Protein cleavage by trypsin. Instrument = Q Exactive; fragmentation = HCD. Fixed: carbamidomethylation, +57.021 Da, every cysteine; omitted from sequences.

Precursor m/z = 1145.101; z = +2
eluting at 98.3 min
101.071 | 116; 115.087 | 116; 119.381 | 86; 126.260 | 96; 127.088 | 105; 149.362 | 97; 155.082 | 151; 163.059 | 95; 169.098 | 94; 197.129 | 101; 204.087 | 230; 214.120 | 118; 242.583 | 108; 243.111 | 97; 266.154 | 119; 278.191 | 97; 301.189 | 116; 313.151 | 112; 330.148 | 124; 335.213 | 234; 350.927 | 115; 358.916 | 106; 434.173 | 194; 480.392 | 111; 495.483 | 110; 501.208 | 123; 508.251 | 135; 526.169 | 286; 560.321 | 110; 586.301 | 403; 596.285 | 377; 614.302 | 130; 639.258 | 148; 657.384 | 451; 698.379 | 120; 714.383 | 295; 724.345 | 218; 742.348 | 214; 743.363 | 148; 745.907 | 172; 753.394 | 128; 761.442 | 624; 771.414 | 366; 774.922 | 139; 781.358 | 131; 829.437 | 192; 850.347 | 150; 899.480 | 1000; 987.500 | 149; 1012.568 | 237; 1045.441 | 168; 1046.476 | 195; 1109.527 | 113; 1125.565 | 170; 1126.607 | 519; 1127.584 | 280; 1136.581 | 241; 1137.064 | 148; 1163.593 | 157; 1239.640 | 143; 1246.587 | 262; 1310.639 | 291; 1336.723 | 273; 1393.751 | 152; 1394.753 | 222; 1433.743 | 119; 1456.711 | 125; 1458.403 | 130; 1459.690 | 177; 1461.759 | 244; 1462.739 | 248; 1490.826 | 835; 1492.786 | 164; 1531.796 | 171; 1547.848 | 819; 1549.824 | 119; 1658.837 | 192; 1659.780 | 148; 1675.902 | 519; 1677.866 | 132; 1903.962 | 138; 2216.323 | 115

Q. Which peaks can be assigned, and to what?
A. 278.191 -> y_2 +PR(+6), 335.213 -> y_3 +G, 560.321 -> y_5 +PQ, 657.384 -> y_6 +P, 771.414 -> y_8 +GG, 899.480 -> y_10 +GA, 1012.568 -> y_11 +I, 1126.607 -> y_12 +N, 1336.723 -> y_14 +PI, 1393.751 -> y_15 +G, 1490.826 -> y_16 +P, 745.907 -> y_16^2, 1547.848 -> y_17 +G, 1675.902 -> y_18 +Q, 155.082 -> b_2 +GP, 501.208 -> b_6, 614.302 -> b_7 +I, 742.348 -> b_8 +Q, 1163.593 -> b_13, 596.285 -> b_7-H2O, 724.345 -> b_8-H2O, 781.358 -> b_9-H2O, 127.088 -> a_2, 586.301 -> a_7, 1136.581 -> precursor-NH3^2, 243.111 -> int(GAGG), 330.148 -> int(PMT), 101.071 -> imm. Q, 1394.753 -> y_15 13C

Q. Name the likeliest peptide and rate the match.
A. GPMTGGIQGPGPINIGAGGPPQGPR(+6)
Match probability: 0.99